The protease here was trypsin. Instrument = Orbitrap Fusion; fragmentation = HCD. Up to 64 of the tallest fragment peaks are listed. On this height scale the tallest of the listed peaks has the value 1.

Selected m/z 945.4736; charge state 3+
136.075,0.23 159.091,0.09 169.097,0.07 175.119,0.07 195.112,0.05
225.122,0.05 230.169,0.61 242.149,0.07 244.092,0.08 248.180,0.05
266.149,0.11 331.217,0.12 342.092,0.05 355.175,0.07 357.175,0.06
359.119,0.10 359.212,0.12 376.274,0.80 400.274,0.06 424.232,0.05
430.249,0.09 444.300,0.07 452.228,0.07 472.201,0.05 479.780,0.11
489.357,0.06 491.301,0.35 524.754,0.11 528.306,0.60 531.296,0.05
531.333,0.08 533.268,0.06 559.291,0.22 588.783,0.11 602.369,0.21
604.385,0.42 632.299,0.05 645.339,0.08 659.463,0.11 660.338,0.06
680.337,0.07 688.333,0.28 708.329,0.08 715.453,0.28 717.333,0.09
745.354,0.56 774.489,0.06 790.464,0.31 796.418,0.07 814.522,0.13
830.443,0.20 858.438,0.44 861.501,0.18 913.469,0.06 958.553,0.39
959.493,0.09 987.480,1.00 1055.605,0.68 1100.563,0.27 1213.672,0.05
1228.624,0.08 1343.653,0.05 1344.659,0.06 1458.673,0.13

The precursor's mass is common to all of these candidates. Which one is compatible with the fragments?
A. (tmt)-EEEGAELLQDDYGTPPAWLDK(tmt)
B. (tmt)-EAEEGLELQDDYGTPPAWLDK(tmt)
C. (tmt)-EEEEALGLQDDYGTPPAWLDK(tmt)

Answer: B
How many b and y ions match? 17 for A, 21 for B and 16 for C.

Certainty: 99%
Fragment ions: 376.274: y1 | 491.301: y2 | 604.385: y3 | 790.464: y4 | 861.501: y5 | 958.553: y6 | 479.780: y6²⁺ | 1055.605: y7 | 528.306: y7²⁺ | 1213.672: y9 | 359.212: b1 | 430.249: b2 | 559.291: b3 | 688.333: b4 | 745.354: b5 | 858.438: b6 | 987.480: b7 | 1100.563: b8 | 1228.624: b9 | 1343.653: b10 | 1458.673: b11 | 331.217: a1 | 531.296: a3 | 660.338: a4 | 830.443: a6 | 169.097: int(PA) | 195.112: int(PP) | 242.149: int(LQ) | 244.092: int(QD) | 266.149: int(PPA) | 355.175: int(PAW) | 357.175: int(LQD) | 359.119: int(QDD) | 452.228: int(PPAW) | 472.201: int(LQDD) | 680.337: int(PPAWLD) | 136.075: imm Y | 159.091: imm W | 230.169: cleaved tag | 1344.659: b10 M+1